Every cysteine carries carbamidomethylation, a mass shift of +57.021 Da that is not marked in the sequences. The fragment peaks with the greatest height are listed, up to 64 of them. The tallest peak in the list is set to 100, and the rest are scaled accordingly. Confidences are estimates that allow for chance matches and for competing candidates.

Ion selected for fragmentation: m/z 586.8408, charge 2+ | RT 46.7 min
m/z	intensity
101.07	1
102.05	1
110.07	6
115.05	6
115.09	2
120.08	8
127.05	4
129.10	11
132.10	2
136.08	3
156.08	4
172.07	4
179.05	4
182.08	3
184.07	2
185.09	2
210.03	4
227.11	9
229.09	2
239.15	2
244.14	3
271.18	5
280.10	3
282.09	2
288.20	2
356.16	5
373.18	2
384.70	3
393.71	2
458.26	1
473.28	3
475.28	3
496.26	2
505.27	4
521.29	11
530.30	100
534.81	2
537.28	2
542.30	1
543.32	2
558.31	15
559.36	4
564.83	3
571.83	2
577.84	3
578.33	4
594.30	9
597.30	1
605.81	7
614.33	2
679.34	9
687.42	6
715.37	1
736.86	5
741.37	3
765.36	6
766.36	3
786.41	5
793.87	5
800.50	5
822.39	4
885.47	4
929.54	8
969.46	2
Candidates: {"SREIQTAVRL": "99%"}
Mods: none; Molecular formula: C49H89N17O16; Precursor mass error: -0.2 ppm; Share of listed intensity explained: 26%; Observed mass: 1171.667 Da; Termini: one end was not made by the enzyme; Residues the ladder does not order: none
Marked peaks: y1 132.10, y2 288.20, y5 559.36, y6 687.42, y7 800.50, y8 929.54, y9(2+) 543.32, b2 244.14, b3 373.18, b5 614.33, b6 715.37, b7 786.41, b7(2+) 393.71, b8 885.47, b9(2+) 521.29, y2-NH3 271.18, y9-NH3(2+) 534.81, b2-NH3 227.11, b3-NH3 356.16, b5-NH3 597.30, b7-H2O(2+) 384.70, precursor-H2O(2+) 577.84, precursor-NH3(2+) 578.33, imm Q 101.07, imm E 102.05

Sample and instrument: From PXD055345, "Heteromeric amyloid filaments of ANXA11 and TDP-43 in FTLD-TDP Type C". The sample is from Homo sapiens. The sample: material: prefrontal cortex, sarkosyl-insoluble filament extract; clinical group: FTLD-TDP type C; extract: sarkosyl-insoluble, chymotrypsin digest; fraction: 3. Proteolysis: chymotrypsin. Instrument: Q Exactive Plus (fragmentation by HCD).